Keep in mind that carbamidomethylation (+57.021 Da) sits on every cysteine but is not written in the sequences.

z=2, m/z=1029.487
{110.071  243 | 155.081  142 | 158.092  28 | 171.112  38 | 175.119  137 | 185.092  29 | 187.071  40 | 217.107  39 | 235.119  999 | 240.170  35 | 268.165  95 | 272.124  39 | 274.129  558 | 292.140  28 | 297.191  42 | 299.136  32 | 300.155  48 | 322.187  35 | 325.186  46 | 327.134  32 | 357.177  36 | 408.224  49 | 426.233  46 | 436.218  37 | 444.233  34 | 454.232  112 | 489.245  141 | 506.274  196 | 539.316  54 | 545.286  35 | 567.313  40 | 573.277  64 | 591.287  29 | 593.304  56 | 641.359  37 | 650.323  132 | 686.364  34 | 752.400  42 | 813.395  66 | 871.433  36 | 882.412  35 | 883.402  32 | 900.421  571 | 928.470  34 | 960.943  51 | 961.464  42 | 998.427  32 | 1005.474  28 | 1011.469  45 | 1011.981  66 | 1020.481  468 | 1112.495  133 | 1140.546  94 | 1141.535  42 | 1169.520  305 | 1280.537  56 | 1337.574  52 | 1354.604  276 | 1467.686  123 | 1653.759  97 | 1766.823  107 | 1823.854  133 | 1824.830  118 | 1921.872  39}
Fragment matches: 235.119 b2; 900.421 y8; 274.129 b3-H2O; 1020.481 precursor-H2O++; 1169.520 y11; 1354.604 y13; 110.071 imm(H); 506.274 y4; 155.081 int PG; 489.245 y4-NH3; 175.119 y1; 1112.495 y10; 1823.854 y18; 650.323 y6; 1467.686 y14; 454.232 int PGLGE; 1766.823 y17; 1653.759 y16; 268.165 int PGL; 1140.546 b12-H2O; 813.395 y7; 573.277 b6-H2O; 593.304 y5; 1337.574 y13-NH3; 300.155 int LGE; 325.186 int PGLG; 1141.535 b12-NH3; 567.313 int PGLGEL; 187.071 int GE; 272.124 int SPS; 217.107 b2-H2O; 171.112 int GL; 357.177 int GLGE; 871.433 b9-H2O; 322.187 y2; 882.412 y8-H2O; 444.233 b5-H2O; 928.470 b10-H2O; 686.364 b7-H2O; 998.427 y9-NH3; 883.402 y8-NH3; 591.287 b6; 185.092 int SP; 158.092 y1-NH3; 292.140 b3
Top hit: HPGLGELGQGPDSYGSPSFR
ID confidence: almost certain
Other candidates: none
Modified residues: none
Molecular formula: C90H132N26O30
Bond coverage: 14 of 19
Measured neutral mass: 2056.959 Da
Residues the ladder does not order: H1-P2, G5-E6, G8-Q9, P11-D12, P17-S18

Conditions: Sample conditions: run type: standard. Fragmentation method: HCD. Sample: chemically synthesised peptides.